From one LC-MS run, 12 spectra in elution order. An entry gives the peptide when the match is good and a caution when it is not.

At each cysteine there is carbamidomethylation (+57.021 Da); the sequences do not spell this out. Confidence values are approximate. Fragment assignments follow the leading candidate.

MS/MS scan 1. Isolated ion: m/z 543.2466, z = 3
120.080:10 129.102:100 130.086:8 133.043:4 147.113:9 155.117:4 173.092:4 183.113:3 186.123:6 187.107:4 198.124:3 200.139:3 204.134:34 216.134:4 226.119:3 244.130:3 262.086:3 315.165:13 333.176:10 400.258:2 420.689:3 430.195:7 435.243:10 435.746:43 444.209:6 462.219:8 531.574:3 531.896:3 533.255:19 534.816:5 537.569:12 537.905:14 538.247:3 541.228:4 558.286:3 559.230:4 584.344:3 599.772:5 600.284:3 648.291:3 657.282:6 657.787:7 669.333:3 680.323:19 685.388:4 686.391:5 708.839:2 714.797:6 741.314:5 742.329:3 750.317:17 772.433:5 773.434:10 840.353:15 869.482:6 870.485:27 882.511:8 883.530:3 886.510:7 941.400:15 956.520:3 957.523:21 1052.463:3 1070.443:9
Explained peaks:
120.080 imm(F)
129.102 y1-H2O
130.086 y1-NH3
133.043 imm(C(cam))
147.113 y1
183.113 b2-NH3
186.123 y2-H2O
187.107 y2-NH3
200.139 b2
204.134 y2
216.134 int. DK-CO
244.130 int. DK
262.086 int. TC
315.165 b3
333.176 y3
430.195 b4
444.209 y4-H2O
462.219 y4
533.255 y5
537.569 p-NH3(3+)
537.905 p-NH3(3+) M+1
558.286 b5
599.772 y10(2+)
657.282 y11(2+)
657.787 y11(2+) M+1
680.323 y6
714.797 y12(2+)
741.314 b13(2+)
750.317 y13(2+)
840.353 y7
941.400 y8
1070.443 y9
Possible sequences:
1) KADDKETCFAEEGK (confidence 99%)
PTMs: only the fixed ones
Chemical formula: C67H106N18O27S
Calculated mass: 1626.7196 Da
Organism: Homo sapiens

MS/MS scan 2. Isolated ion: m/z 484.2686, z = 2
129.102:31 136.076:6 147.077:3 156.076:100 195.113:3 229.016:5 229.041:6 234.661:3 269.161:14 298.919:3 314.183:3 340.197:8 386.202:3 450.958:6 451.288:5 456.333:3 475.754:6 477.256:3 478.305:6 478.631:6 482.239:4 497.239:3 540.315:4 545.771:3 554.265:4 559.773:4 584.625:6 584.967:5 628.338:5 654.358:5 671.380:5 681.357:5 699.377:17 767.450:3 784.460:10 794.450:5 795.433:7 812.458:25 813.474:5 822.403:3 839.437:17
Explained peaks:
156.076 y1
269.161 y2
314.183 b3
340.197 y3
386.202 int. NSLA
475.754 p-NH3(2+)
540.315 y5
628.338 b6
654.358 y6
671.380 a7
699.377 b7
794.450 b8-H2O
795.433 b8-NH3
812.458 b8
822.403 y8-NH3
839.437 y8
Possible sequences:
1) KGQNSLALH (confidence 99%)
PTMs: none
Chemical formula: C41H70N14O13
Calculated mass: 966.5247 Da
Organism: Homo sapiens

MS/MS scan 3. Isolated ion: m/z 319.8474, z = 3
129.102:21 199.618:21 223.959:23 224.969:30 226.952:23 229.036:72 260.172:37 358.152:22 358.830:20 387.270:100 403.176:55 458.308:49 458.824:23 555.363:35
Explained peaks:
387.270 y3
403.176 b4
458.308 y4
555.363 y5
Possible sequences:
1) KGGCPAVRL (confidence 90%)
PTMs: only the fixed ones
Chemical formula: C40H72N14O11S
Calculated mass: 956.5226 Da
Organism: Homo sapiens

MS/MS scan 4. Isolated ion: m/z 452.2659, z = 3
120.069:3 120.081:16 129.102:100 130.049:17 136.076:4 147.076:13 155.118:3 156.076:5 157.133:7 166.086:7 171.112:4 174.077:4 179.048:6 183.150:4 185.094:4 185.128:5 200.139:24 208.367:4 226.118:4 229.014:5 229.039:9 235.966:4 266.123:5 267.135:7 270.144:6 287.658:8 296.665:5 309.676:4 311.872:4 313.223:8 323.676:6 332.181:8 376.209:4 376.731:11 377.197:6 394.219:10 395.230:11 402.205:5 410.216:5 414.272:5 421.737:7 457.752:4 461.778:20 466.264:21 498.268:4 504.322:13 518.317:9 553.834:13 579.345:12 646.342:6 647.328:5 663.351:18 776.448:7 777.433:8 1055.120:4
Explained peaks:
120.081 imm(F)
166.086 y1
267.135 y2
270.144 int. PTA
287.658 b5-H2O(2+)
296.665 b5(2+)
313.223 int. IAK
332.181 b6(2+)
376.209 b3-H2O
377.197 b3-NH3
394.219 b3
395.230 y3
414.272 int. IAKT
466.264 y4
579.345 y5
646.342 b6-NH3
663.351 b6
776.448 b7
Possible sequences:
1) KHQPTAIIAKTF (confidence 99%)
PTMs: none
Chemical formula: C63H103N17O16
Calculated mass: 1353.7769 Da
Organism: Homo sapiens

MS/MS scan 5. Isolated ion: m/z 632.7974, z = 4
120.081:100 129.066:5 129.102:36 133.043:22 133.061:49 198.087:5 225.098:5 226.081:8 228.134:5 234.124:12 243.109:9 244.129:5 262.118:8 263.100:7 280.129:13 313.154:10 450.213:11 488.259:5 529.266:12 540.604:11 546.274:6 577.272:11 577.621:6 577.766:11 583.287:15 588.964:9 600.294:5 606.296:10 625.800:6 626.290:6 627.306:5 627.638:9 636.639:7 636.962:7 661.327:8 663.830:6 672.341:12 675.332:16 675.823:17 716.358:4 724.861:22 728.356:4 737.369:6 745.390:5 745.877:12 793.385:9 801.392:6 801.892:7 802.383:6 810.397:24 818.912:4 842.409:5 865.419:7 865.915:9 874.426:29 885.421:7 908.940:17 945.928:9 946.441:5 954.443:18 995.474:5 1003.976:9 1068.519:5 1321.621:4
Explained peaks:
120.081 imm(F)
133.043 imm(C(cam))
133.061 y1
228.134 int. VQ
243.109 int. QN
244.129 int. KD
262.118 y2-H2O
263.100 y2-NH3
280.129 y2
540.604 b14(3+)
583.287 b15(3+)
663.830 b12-NH3(2+)
672.341 b12(2+)
737.369 b13-NH3(2+)
745.877 b13(2+)
801.392 b14-H2O(2+)
801.892 b14-NH3(2+)
810.397 b14(2+)
865.419 b15-H2O(2+)
865.915 b15-NH3(2+)
874.426 b15(2+)
945.928 b16-NH3(2+)
954.443 b16(2+)
1003.976 b17(2+)
Possible sequences:
1) KLGKADETKDEQFEQCVQNFN (confidence 90%)
PTMs: only the fixed ones
Chemical formula: C107H166N30O39S
Calculated mass: 2527.1649 Da
Organism: Homo sapiens

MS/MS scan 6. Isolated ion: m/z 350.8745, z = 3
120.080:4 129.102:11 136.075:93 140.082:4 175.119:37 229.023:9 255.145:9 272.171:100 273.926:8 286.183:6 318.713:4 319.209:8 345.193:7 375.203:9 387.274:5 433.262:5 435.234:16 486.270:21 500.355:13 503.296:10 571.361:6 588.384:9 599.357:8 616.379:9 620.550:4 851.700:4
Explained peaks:
120.080 imm(F)
136.075 imm(Y)
175.119 y1
255.145 y2-NH3
272.171 y2
375.203 int. IFN
435.234 y3
486.270 b4-NH3
503.296 b4
588.384 a5
599.357 b5-NH3
616.379 b5
Possible sequences:
1) KIFNLYPR (confidence 99%)
PTMs: none
Chemical formula: C51H79N13O11
Calculated mass: 1049.6022 Da

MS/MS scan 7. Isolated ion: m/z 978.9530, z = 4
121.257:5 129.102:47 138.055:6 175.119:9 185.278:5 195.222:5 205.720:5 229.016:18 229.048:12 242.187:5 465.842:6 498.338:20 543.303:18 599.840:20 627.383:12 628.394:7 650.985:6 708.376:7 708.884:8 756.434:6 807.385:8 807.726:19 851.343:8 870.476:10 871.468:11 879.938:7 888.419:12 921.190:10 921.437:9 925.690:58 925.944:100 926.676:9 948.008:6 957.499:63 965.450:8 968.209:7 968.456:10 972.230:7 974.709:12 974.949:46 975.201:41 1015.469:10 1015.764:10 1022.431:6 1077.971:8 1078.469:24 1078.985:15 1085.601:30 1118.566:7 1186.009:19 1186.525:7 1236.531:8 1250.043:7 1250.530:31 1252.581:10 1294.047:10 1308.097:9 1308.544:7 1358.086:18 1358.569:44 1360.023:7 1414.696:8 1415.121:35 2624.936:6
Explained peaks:
175.119 y1
498.338 y4
543.303 y9(2+)
599.840 y10(2+)
627.383 y5
756.434 y6
807.385 y21(3+)
807.726 y21(3+) M+1
870.476 y7
879.938 y15(2+)
888.419 y23(3+)
957.499 y8
965.450 b9
974.709 p-NH3(4+)
1015.469 y18-H2O(2+)
1077.971 b20(2+)
1085.601 y9
1250.043 b23(2+)
1358.086 b25(2+)
Possible sequences:
1) (+42.01)-GDPERPEAAGLDQDERSSSDTNESEIKSNEEPLLR (confidence 90%)
PTMs: acetylation on the N-terminus
Chemical formula: C158H254N48O68
Calculated mass: 3911.7893 Da
Organism: Homo sapiens

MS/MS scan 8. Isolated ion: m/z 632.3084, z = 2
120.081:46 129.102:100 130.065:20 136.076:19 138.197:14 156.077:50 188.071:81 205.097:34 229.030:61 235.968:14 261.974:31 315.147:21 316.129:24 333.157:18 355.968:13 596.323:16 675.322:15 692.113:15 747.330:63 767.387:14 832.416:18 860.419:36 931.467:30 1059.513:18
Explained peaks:
205.097 y1
315.147 y2-H2O
316.129 y2-NH3
333.157 y2
747.330 b6
860.419 b7
931.467 b8
1059.513 b9
Possible sequences:
1) KISEECIAQW (confidence 90%)
PTMs: only the fixed ones
Chemical formula: C55H86N14O18S
Calculated mass: 1262.5965 Da
Organism: Homo sapiens

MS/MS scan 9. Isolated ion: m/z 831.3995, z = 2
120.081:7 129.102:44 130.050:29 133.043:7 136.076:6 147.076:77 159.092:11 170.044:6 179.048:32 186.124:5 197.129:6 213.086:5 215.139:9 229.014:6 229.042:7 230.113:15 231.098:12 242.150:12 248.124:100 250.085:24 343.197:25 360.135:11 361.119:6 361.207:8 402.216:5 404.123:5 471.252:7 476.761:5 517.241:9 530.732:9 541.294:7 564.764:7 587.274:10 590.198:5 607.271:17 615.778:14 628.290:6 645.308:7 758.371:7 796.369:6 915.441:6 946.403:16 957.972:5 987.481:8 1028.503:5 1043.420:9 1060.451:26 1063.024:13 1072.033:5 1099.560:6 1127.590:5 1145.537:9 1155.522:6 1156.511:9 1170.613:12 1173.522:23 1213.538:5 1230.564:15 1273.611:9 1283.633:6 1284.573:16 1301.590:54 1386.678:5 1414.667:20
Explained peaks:
130.050 y1-NH3
133.043 imm(C(cam))
147.076 y1
159.092 imm(W)
197.129 int. LT-H2O
215.139 int. LT
230.113 y2-H2O
231.098 y2-NH3
242.150 int. LGA
248.124 y2
343.197 y3-H2O
361.207 y3
402.216 b3
404.123 int. CDQ
471.252 y5-H2O
517.241 b4
530.732 b8(2+)
587.274 b9(2+)
590.198 int. CDQW
607.271 b10-NH3(2+)
615.778 b10(2+)
645.308 b5
758.371 b13(2+)
946.403 b7
1043.420 b8-NH3
1060.451 b8
1145.537 y10
1155.522 b9-H2O
1156.511 b9-NH3
1173.522 b9
1213.538 b10-NH3
1230.564 b10
1284.573 b11-NH3
1301.590 b11
1386.678 a12
1414.667 b12
Possible sequences:
1) KICDQWDNLGALTQ (confidence 99%)
PTMs: only the fixed ones
Chemical formula: C71H112N20O24S
Calculated mass: 1660.7879 Da
Organism: Homo sapiens

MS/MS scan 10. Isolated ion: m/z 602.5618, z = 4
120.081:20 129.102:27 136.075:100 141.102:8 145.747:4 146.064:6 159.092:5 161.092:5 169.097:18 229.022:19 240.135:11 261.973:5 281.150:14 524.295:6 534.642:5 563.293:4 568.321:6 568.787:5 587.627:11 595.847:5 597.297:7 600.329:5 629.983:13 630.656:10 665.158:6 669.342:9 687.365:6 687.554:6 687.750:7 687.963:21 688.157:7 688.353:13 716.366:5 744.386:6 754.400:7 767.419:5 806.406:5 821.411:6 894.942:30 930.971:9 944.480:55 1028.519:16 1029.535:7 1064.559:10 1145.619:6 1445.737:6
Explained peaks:
120.081 imm(F)
136.075 imm(Y)
141.102 int. PA-CO
159.092 imm(W)
169.097 int. PA
240.135 int. PAA
281.150 y2
600.329 int. WWKV
629.983 b15(3+)
744.386 b5
821.411 b13(2+)
894.942 b14(2+)
944.480 b15(2+)
1028.519 b17(2+)
Possible sequences:
1) KDWWKVEVNDRQGFVPAAYV (confidence 90%)
PTMs: none
Chemical formula: C113H163N29O30
Calculated mass: 2406.2121 Da
Organism: Homo sapiens

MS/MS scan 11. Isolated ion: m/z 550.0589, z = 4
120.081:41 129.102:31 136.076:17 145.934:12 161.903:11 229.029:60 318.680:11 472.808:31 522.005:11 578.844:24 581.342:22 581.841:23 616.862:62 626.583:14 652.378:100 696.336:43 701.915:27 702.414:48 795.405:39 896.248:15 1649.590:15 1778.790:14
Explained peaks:
120.081 b2-H2O(2+)
136.076 imm(Y)
581.342 y9(2+)
581.841 y9(2+) M+1
616.862 y10(2+)
652.378 y11(2+)
696.336 b5
701.915 y12(2+)
795.405 b6
Possible sequences:
1) KQEYFVVAATLQDIIRRF (confidence 90%)
PTMs: none
Chemical formula: C102H161N27O27
Calculated mass: 2196.2055 Da

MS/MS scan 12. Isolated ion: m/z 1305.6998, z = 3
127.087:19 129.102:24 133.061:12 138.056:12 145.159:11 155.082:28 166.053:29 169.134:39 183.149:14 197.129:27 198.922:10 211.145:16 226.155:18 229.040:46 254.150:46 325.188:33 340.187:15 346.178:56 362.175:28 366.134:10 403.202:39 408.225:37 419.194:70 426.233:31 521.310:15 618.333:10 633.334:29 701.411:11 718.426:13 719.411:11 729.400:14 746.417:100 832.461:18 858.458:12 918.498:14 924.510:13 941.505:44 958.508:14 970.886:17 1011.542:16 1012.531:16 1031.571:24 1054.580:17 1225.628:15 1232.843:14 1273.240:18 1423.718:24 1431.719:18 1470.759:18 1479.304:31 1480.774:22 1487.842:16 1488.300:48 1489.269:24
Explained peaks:
254.150 int. GPV
325.188 int. PLN
346.178 y3
403.202 y4
426.233 int. PLNT
633.334 b6
718.426 a7
729.400 b7-NH3
746.417 b7
832.461 b16(2+)
941.505 y9
1054.580 y10
Possible sequences:
1) KNSFGVIPSTPLAIHTPLM(+15.99)PNQSIDVSLPLNTLGPVM (confidence 60%)
2) another sequence or form (confidence 40%)

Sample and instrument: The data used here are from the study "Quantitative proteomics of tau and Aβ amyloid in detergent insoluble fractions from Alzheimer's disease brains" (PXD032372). The biological source of the sample is Homo sapiens. Recorded for this sample: material: frontal cortex; clinical group: Alzheimer's disease. The proteins underwent Lys-N digestion. Instrument: Orbitrap Eclipse; fragmentation: HCD.